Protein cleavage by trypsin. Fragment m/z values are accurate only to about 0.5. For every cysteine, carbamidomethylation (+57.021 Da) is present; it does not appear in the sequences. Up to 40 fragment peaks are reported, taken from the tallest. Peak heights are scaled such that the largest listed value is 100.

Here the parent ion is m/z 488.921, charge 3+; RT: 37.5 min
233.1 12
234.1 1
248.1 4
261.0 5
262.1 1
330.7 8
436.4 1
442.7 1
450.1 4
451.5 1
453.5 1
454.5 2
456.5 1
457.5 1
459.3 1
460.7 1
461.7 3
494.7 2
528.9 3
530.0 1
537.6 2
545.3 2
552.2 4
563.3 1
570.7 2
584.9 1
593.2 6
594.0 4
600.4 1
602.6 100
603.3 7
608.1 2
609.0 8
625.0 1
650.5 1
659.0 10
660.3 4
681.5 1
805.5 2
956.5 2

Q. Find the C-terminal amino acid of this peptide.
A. R, that is, arginine.

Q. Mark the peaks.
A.
450.1	y3
660.3	y5
330.7	y5^2
552.2	y9^2
602.6	y10^2
659.0	y11^2
261.0	b2
233.1	a2

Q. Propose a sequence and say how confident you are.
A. FITDKEAPLM[Oxidation]QR (prob. 99%)